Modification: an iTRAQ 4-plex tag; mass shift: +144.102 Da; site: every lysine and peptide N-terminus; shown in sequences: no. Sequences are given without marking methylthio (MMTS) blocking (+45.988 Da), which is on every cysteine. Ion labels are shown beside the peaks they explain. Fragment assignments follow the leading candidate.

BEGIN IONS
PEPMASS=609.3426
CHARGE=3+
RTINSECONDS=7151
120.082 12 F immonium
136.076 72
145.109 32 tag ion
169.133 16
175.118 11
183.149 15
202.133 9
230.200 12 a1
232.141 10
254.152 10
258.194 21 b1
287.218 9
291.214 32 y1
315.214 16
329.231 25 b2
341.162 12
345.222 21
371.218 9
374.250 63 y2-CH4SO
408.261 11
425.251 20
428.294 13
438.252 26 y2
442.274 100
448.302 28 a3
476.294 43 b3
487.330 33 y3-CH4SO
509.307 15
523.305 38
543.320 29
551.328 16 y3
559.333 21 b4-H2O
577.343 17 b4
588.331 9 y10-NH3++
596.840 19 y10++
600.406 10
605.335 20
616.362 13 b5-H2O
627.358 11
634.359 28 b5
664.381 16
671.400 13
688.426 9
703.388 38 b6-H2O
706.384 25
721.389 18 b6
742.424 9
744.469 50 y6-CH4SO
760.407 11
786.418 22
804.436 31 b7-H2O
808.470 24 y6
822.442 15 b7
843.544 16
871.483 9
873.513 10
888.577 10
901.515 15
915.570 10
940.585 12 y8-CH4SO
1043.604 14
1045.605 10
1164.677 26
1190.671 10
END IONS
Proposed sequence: IAFTGSTPVGSLIM(ox)K, probability 99%
PTMs: oxidation on M14
Calculated mass: 1825.0263 Da
Explained intensity: 47%
Bonds covered: 11 of 14
From protein: Aldehyde dehydrogenase (DN052_15155, A0A2W1KBF7)
Protein positions: 236-250
Species: Acidithiobacillus ferrooxidans
Measured neutral mass: 1825.006 Da
Order taken from the database: P8-V9, G10-L12

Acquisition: The biological material was derived from Acidithiobacillus ferrooxidans ATCC 53993. Cells washed, sonicated; proteins precipitated, reduced (TCEP), alkylated (MMTS), trypsin-digested, iTRAQ 4-plex labelled (114 control, 115 adapted 100 mM CdSO4, 116 75 mM CdSO4 shock), pooled; nanoLC C18 250 min gradient, TripleTOF 5600 IDA. Sample details: strain: ATCC 53993; material: cells; itraq mix: control (114), adapted to 100 mM CdSO4 (115), 60 min shock in 75 mM CdSO4 (116). The protease used was trypsin. The measurements were made on TripleTOF 5600.